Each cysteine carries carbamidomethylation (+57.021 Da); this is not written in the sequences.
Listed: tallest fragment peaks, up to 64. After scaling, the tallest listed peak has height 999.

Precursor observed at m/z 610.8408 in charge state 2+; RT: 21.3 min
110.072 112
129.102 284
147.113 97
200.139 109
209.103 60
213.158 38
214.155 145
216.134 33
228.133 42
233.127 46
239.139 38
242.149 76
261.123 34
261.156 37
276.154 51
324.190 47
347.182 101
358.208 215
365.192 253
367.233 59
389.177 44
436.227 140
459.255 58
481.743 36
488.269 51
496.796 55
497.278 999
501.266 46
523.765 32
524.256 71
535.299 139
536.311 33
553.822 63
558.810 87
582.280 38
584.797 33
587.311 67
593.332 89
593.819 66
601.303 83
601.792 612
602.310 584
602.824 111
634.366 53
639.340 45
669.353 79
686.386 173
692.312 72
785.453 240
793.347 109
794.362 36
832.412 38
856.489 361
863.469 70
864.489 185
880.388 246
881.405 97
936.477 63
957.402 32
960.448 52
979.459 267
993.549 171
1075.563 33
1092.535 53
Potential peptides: {"NLHAVVQTPGGK": 0.99}
Modified residues: none | Precursor error: -0.2 ppm | Backbone bonds with an ion: 10 of 11
Labelled peaks:
110.072 imm(H)
129.102 y1-H2O+
147.113 y1+
200.139 a2+
209.103 int. HA
228.133 b2+
261.156 y3+
347.182 b3-H2O+
358.208 y4+
365.192 b3+
436.227 b4+
459.255 y5+
488.269 y10-H2O++
497.278 y10++
535.299 b5+
553.822 y11++
587.311 y6+
634.366 b6+
669.353 y7-NH3+
686.386 y7+
785.453 y8+
856.489 y9+
863.469 b8+
993.549 y10+

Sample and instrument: Recorded for this sample: run type: standard. Precursors were fragmented using HCD. These are synthetic peptides, not a digest.